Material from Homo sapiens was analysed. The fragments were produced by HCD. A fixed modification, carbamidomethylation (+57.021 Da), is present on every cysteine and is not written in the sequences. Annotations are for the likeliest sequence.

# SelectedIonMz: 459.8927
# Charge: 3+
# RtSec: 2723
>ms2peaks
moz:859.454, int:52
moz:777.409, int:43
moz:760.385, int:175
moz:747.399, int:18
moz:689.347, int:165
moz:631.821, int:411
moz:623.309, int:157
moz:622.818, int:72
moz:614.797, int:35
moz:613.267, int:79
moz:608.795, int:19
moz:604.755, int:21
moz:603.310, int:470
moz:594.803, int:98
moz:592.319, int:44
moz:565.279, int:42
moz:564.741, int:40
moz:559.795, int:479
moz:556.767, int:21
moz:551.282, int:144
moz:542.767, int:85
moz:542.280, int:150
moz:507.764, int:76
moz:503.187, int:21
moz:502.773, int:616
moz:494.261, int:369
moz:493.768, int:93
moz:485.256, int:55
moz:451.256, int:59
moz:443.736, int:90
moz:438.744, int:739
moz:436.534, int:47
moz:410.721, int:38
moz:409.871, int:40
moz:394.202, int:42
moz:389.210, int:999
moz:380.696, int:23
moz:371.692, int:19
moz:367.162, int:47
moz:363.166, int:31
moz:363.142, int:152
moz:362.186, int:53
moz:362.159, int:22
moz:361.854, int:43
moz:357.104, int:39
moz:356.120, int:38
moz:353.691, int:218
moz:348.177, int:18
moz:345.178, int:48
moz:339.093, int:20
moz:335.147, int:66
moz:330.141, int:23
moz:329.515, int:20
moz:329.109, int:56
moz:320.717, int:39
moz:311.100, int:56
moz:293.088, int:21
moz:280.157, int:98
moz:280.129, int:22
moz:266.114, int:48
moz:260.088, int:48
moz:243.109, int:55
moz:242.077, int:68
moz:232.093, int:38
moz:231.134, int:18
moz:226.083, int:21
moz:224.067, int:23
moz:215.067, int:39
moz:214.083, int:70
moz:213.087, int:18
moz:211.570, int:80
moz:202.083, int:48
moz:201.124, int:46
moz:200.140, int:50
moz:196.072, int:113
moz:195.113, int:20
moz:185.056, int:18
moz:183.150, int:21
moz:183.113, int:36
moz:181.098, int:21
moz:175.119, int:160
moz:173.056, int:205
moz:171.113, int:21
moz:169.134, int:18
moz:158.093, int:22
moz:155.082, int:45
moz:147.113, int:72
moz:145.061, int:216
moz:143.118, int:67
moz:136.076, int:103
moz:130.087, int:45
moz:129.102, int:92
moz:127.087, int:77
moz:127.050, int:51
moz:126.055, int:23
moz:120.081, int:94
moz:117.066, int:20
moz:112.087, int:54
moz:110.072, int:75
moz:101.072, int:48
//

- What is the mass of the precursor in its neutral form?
  The m/z less the proton mass (1.00728), all multiplied by 3, is 1376.656 Da.

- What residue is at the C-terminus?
  Arginine (R)

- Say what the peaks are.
  389.210 (y7^2+); 438.744 (y8^2+); 502.773 (y9^2+); 559.795 (y10^2+); 603.310 (y11^2+); 631.821 (y12^2+); 494.261 (y9-NH3^2+); 353.691 (y6^2+); 145.061 (a2); 173.056 (b2); 760.385 (y7-NH3); 689.347 (y6-NH3); 175.119 (y1); 623.309 (y12-NH3^2+); 542.280 (y5-NH3); 551.282 (y10-NH3^2+); 280.157 (y5^2+); 594.803 (y11-NH3^2+); 120.081 (Imm-F); 622.818 (y12-H2O^2+); 242.077 (b3-H2O); 143.118 (VA-CO internal); 485.256 (y4-NH3); 243.109 (NQ internal); 112.087 (Imm-R-NH3); 859.454 (y8-NH3); 345.178 (y6-NH3^2+); 202.083 (SN internal); 260.088 (b3); 101.072 (Imm-Q); 777.409 (y7); 357.104 (b4-NH3); 356.120 (b4-H2O); 232.093 (a3); 330.141 (SNQ internal); 380.696 (y7-NH3^2+); 158.093 (y1-NH3); 171.113 (VA internal)

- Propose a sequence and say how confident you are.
  N[+0.9840]GSNQVAFGRGNR, 99%